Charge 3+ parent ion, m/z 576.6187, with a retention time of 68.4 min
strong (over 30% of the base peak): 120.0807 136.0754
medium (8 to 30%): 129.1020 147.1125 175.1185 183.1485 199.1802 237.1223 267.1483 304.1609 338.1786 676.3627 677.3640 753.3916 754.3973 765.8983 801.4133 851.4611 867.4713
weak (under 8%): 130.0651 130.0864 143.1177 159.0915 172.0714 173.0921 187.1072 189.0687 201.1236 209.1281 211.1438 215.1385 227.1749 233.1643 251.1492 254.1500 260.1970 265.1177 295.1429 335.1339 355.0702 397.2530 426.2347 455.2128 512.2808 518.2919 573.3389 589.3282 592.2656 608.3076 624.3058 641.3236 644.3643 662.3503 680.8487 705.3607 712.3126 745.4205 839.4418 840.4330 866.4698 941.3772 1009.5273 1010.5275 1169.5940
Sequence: FFTYGNFPLEDHLK [99%]
Mods: none; Chemical formula: C84H114N18O22; Precursor error: -0.7 ppm; Matched intensity: 55%; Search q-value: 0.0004; Organism: Rattus norvegicus
Fragment matches:
120.0807 → imm(F)
129.1020 → y1-H2O
130.0864 → y1-NH3
136.0754 → imm(Y)
147.1125 → y1
172.0714 → GN internal
183.1485 → PL-CO internal
211.1438 → PL internal
237.1223 → TY-CO internal
251.1492 → HL internal
260.1970 → y2
265.1177 → TY internal
267.1483 → a2
295.1429 → b2
335.1339 → YGN internal
397.2530 → y3
426.2347 → y7^2
455.2128 → PLED internal
512.2808 → y4
641.3236 → y5
712.3126 → b6-H2O
851.4611 → y7
1169.5940 → y10

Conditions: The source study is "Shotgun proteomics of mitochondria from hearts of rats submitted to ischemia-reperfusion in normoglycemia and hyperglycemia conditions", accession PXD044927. Source species: Rattus norvegicus. Recorded for this sample: material: cardiac mitochondria; treatment: ex vivo ischemia-reperfusion; medium: hyperglycemic Krebs-Henseleit buffer. The protease here was trypsin. Instrument: Q Exactive HF.